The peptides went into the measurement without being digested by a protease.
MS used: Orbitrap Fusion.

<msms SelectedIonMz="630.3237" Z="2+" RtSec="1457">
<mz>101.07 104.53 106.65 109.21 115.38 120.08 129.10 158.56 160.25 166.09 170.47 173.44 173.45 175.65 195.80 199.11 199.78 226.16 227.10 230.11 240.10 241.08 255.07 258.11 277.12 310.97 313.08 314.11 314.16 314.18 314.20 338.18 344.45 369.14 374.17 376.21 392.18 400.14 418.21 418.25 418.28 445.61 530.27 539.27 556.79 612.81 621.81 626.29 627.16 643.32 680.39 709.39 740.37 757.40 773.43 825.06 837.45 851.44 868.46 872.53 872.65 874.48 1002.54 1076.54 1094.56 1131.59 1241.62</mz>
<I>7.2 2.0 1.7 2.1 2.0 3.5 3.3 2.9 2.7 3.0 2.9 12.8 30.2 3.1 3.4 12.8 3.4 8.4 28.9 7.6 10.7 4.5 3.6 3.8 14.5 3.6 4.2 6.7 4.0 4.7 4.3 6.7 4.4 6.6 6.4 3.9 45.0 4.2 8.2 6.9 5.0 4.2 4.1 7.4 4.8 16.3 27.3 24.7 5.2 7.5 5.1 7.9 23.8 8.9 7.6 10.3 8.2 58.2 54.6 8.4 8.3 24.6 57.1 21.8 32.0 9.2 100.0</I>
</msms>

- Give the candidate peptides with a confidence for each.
  QEQTRPKPEF (prob. 99%)

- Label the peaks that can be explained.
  {"101.07": "a1+", "120.08": "imm F", "166.09": "y1+", "199.11": "int PE-CO", "226.16": "int PK", "227.10": "int PE", "230.11": "a2+", "240.10": "b2-H2O+", "241.08": "b2-NH3+", "258.11": "b2+", "277.12": "y2-H2O+", "369.14": "b3-NH3+", "374.17": "y3-H2O+", "392.18": "y3+", "539.27": "b9-NH3++", "621.81": "precursor-NH3++", "626.29": "b5-NH3+", "643.32": "b5+", "740.37": "b6+", "773.43": "y6+", "851.44": "b7-NH3+", "868.46": "b7+", "874.48": "y7+", "1002.54": "y8+", "1076.54": "b9-H2O+", "1094.56": "b9+", "1131.59": "y9+"}

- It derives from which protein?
  Intracellular hyaluronan-binding protein 4 (HABP4, Q5JVS0), residues 300 to 309.

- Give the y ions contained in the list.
  y1, y3, y6, y7, y8 and y9.

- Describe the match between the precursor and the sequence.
  Theoretical m/z 630.3226; mass error +1.8 ppm.